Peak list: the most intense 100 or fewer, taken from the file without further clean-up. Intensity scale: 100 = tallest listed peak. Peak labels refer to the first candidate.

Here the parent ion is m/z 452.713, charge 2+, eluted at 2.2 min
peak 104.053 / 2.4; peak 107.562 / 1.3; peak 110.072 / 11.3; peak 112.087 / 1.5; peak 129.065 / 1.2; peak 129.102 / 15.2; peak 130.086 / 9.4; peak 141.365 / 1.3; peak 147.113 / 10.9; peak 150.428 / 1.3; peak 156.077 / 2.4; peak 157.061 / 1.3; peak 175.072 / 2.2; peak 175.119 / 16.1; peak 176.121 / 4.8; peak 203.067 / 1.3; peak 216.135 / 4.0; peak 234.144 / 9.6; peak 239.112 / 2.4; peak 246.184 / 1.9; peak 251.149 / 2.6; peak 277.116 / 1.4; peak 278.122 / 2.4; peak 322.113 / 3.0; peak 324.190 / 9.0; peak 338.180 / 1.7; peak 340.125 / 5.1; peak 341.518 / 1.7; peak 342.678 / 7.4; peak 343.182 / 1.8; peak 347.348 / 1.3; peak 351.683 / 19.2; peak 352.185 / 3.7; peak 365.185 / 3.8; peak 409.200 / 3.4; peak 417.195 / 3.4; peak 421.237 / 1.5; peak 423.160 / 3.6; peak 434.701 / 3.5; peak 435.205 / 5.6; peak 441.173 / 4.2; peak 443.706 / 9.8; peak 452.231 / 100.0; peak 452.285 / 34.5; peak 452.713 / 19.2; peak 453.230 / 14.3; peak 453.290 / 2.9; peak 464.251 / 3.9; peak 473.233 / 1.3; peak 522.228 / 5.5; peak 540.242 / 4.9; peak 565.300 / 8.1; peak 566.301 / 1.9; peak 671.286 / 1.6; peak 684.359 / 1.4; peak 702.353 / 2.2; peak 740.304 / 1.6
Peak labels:
147.113 y1 +K
234.144 y2 +S
365.185 y3 +M
464.251 y4 +V
565.300 y5 +T
702.353 y6 +H
351.683 y6++
409.200 y7++ +N[+0.9840]
203.067 b2 +SN[+0.9840]
340.125 b3 +H
441.173 b4 +T
540.242 b5 +V
671.286 b6 +M
129.102 y1-H2O
130.086 y1-NH3
216.135 y2-H2O
342.678 y6-H2O++
322.113 b3-H2O
423.160 b4-H2O
522.228 b5-H2O
740.304 b7-H2O
175.072 a2
443.706 precursor-H2O++
452.713 precursor++
239.112 int HT
338.180 int HTV
104.053 M immonium
110.072 H immonium
343.182 y6-H2O++ M+1
352.185 y6++ M+1
566.301 y5 M+1
Matches: {"SN[+0.9840]HTVMSK": "99%"}
Modified residues: deamidation on N2; Elemental formula: C36H61N11O14S; Share of listed intensity explained: 46%; From protein: Tr-type G domain-containing protein (AXG93_1040s1360, A0A176VGF7); Protein positions: 572-579; Measured neutral mass: 903.411 Da; Residues the ladder does not order: none

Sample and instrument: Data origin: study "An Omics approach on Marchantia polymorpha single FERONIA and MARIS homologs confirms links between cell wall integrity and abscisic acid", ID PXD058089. This sample is of Marchantia polymorpha origin. Sample details: run type: fraction series; material: thallus with rhizoids; pooled conditions: Tak-1, Tak-2, Mpfer-1, Mpmri-1; extract: strong cation exchange fractionation; fraction: SCX fraction 7. Protease for the digest: trypsin. The spectra come from Q Exactive Plus, and fragmentation was by HCD.